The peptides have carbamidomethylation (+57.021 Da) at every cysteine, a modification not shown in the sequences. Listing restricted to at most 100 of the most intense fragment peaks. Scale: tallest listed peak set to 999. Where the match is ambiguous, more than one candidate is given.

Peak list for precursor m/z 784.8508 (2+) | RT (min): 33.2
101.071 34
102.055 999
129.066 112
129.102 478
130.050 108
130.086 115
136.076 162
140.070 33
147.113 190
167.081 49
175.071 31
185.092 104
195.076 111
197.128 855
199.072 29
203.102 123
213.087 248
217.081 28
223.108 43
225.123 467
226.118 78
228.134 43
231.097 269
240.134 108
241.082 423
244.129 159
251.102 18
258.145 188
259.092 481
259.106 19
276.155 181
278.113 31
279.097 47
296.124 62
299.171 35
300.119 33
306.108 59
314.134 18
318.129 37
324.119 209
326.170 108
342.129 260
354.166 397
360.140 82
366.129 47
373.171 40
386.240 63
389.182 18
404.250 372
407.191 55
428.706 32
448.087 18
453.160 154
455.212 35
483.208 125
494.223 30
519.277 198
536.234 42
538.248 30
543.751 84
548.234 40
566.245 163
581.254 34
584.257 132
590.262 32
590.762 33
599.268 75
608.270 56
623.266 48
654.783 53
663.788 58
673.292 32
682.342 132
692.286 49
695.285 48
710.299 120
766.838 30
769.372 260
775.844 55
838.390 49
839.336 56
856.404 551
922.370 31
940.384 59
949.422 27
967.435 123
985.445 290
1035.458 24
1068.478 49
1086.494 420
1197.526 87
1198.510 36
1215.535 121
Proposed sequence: [Gln->pyro-Glu]-QIEETESSYDKEK
Est. probability: 0.99
PTMs: cyclisation to pyroglutamate on the N-terminus; Molecular formula: C66H101N15O29; Theoretical neutral mass: 1567.6890 Da; Precursor error: -1.2 ppm; Cleavages seen: 11 of 12; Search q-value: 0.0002; Neutral mass: 1567.687 Da; Stretches of unproven order: Q1-I2
Identified fragments: 101.071 [imm(Q)] | 102.055 [imm(E)] | 129.102 [y1-H2O] | 130.086 [y1-NH3] | 136.076 [imm(Y)] | 147.113 [y1] | 175.071 [internal SS] | 197.128 [a2] | 199.072 [internal ES-H2O] | 203.102 [internal ET-CO] | 213.087 [internal ET-H2O] | 217.081 [internal ES] | 223.108 [internal SY-CO] | 225.123 [b2] | 231.097 [internal ET] | 241.082 [internal EE-H2O] | 244.129 [internal DK] | 251.102 [internal SY] | 258.145 [y2-H2O] | 259.092 [internal EE] | 276.155 [y2] | 279.097 [internal YD] | 300.119 [internal TES-H2O] | 318.129 [internal TES] | 326.170 [a3] | 342.129 [internal EET-H2O] | 354.166 [b3] | 360.140 [internal EET] | 366.129 [internal SYD] | 373.171 [internal DKE] | 386.240 [y3-H2O] | 404.250 [y3] | 407.191 [internal YDK] | 428.706 [y7++] | 453.160 [internal SSYD] | 455.212 [a4] | 483.208 [b4] | 494.223 [internal SYDK] | 519.277 [y4] | 536.234 [internal YDKE] | 543.751 [y9++] | 566.245 [b5-H2O] | 584.257 [b5] | 599.268 [y10-H2O++] | 608.270 [y10++] | 663.788 [y11-H2O++] | 682.342 [y5] | 695.285 [b6-H2O] | 769.372 [y6] | 775.844 [precursor-H2O++] | 838.390 [y7-H2O] | 856.404 [y7] | 967.435 [y8-H2O] | 985.445 [y8] | 1068.478 [y9-H2O] | 1086.494 [y9] | 1197.526 [y10-H2O] | 1198.510 [y10-NH3] | 1215.535 [y10]

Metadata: Organism: Synechococcus elongatus PCC 7942 = FACHB-805. The sample: strain: PCC 7942; material: isolated thylakoid membranes; genotype: wild type; medium: BG11; treatment: growth light (40 µmol photons m-2 s-1); time: 14 days. Protein digestion was performed with trypsin. Analysis was carried out on Q Exactive.